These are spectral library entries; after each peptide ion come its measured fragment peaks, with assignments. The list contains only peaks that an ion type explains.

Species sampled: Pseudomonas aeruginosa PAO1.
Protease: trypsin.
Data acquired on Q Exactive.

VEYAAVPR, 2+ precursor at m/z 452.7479
m/z 175.119, Int. 2045 = y1
m/z 201.123, Int. 7583 = a2
m/z 207.112, Int. 1428 = int. YA-CO
m/z 229.118, Int. 4663 = b2
m/z 235.107, Int. 612 = int. YA
m/z 255.145, Int. 3669 = y2-NH3
m/z 272.171, Int. 2023 = y2
m/z 306.145, Int. 1587 = int. YAA
m/z 354.216, Int. 443 = y3-NH3
m/z 371.241, Int. 1580 = y3
m/z 442.275, Int. 4338 = y4
m/z 513.315, Int. 4858 = y5
m/z 676.376, Int. 10000 = y6
m/z 805.421, Int. 1816 = y7
Chance of being right: 99%

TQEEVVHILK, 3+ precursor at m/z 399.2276
m/z 212.103, Int. 1482 = b2-H2O
m/z 213.087, Int. 2472 = b2-NH3
m/z 230.112, Int. 6641 = b2
m/z 255.673, Int. 3049 = y4++
m/z 260.196, Int. 5952 = y2
m/z 336.202, Int. 3062 = int. VVH
m/z 346.224, Int. 2632 = y6-NH3++
m/z 350.218, Int. 7075 = int. VHI
m/z 354.740, Int. 1156 = y6++
m/z 364.233, Int. 2605 = int. HIL
m/z 373.279, Int. 5586 = y3
m/z 410.258, Int. 2588 = y7-H2O++
m/z 449.286, Int. 1522 = int. VVHI
m/z 474.781, Int. 1345 = y8-H2O++
m/z 510.340, Int. 10000 = y4
m/z 539.305, Int. 3594 = y9-NH3++
m/z 609.408, Int. 8735 = y5
m/z 708.474, Int. 1405 = y6
Chance of being right: 99%

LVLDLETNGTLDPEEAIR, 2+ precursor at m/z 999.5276
m/z 175.119, Int. 823 = y1
m/z 185.164, Int. 1689 = a2
m/z 213.159, Int. 3953 = b2
m/z 215.138, Int. 676 = int. TL
m/z 243.134, Int. 1239 = int. LE
m/z 288.203, Int. 746 = y2
m/z 342.203, Int. 1271 = int. LDL
m/z 359.239, Int. 768 = y3
m/z 441.268, Int. 1516 = b4
m/z 714.375, Int. 10000 = y6
m/z 829.395, Int. 1172 = y7
m/z 1214.610, Int. 1222 = y11
m/z 1315.636, Int. 1320 = y12
m/z 1444.680, Int. 1360 = y13
Chance of being right: 99%

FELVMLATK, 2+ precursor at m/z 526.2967
m/z 185.164, Int. 1528 = int. LV-CO
m/z 213.159, Int. 1604 = int. LV
m/z 248.160, Int. 1069 = y2
m/z 249.122, Int. 10000 = a2
m/z 277.117, Int. 6748 = b2
m/z 319.196, Int. 1790 = y3
m/z 344.197, Int. 1035 = int. LVM
m/z 432.283, Int. 886 = y4
m/z 563.318, Int. 4038 = y5
m/z 662.386, Int. 4199 = y6
m/z 775.473, Int. 4170 = y7
m/z 904.508, Int. 1178 = y8
Chance of being right: 99%

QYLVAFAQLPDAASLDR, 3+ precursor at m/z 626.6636
m/z 171.113, Int. 138 = int. VA
m/z 173.128, Int. 131 = int. SL-CO
m/z 175.119, Int. 2808 = y1
m/z 185.092, Int. 579 = int. PD-CO
m/z 191.118, Int. 212 = int. AF-CO
m/z 200.104, Int. 919 = int. AQ
m/z 201.124, Int. 239 = int. SL
m/z 213.087, Int. 1736 = int. PD
m/z 219.113, Int. 836 = int. AF
m/z 229.118, Int. 140 = int. LD
m/z 249.161, Int. 244 = int. YL-CO
m/z 264.134, Int. 562 = a2
m/z 273.120, Int. 217 = y2-NH3
m/z 277.153, Int. 217 = int. YL
m/z 284.124, Int. 1194 = int. PDA
m/z 290.149, Int. 210 = y2
m/z 292.129, Int. 703 = b2
m/z 347.171, Int. 495 = int. FAQ
m/z 355.162, Int. 341 = int. PDAA
m/z 376.223, Int. 192 = int. YLV
m/z 387.201, Int. 581 = b3-H2O
m/z 388.187, Int. 250 = b3-NH3
m/z 403.230, Int. 521 = y3
m/z 405.213, Int. 1188 = b3
m/z 422.711, Int. 1930 = y8++
m/z 486.273, Int. 228 = b4-H2O
m/z 487.257, Int. 837 = b4-NH3
m/z 490.263, Int. 1298 = y4
m/z 504.282, Int. 673 = b4
m/z 557.310, Int. 655 = b5-H2O
m/z 558.296, Int. 1143 = b5-NH3
m/z 561.300, Int. 1414 = y5
m/z 575.318, Int. 1187 = b5
m/z 632.334, Int. 4583 = y6
m/z 704.380, Int. 569 = b6-H2O
m/z 705.357, Int. 286 = b6-NH3
m/z 722.384, Int. 1221 = b6
m/z 747.360, Int. 2451 = y7
m/z 775.420, Int. 232 = b7-H2O
m/z 793.422, Int. 272 = b7
m/z 844.413, Int. 10000 = y8
m/z 903.471, Int. 547 = b8-H2O
m/z 957.498, Int. 881 = y9
Chance of being right: 99%

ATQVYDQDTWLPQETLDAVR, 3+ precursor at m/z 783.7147
m/z 155.081, Int. 454 = b2-H2O
m/z 159.091, Int. 3435 = Imm-W
m/z 173.092, Int. 310 = b2
m/z 175.119, Int. 1129 = y1
m/z 198.123, Int. 297 = int. PQ-CO
m/z 201.122, Int. 244 = int. LD-CO
m/z 226.118, Int. 1987 = int. PQ
m/z 229.117, Int. 228 = int. LD
m/z 230.113, Int. 227 = int. TQ
m/z 283.139, Int. 1104 = b3-H2O
m/z 288.132, Int. 232 = int. TW
m/z 301.150, Int. 1622 = b3
m/z 345.223, Int. 2064 = y3
m/z 355.161, Int. 470 = int. PQE
m/z 400.217, Int. 933 = b4
m/z 460.248, Int. 416 = y4
m/z 506.257, Int. 1045 = y9-NH3++
m/z 514.771, Int. 3667 = y9++
m/z 563.278, Int. 282 = b5
m/z 573.335, Int. 319 = y5
m/z 674.384, Int. 1802 = y6
m/z 803.425, Int. 2251 = y7
m/z 914.448, Int. 514 = y8-NH3
m/z 931.479, Int. 1229 = y8
m/z 1028.536, Int. 10000 = y9
m/z 1141.619, Int. 1103 = y10
Chance of being right: 99%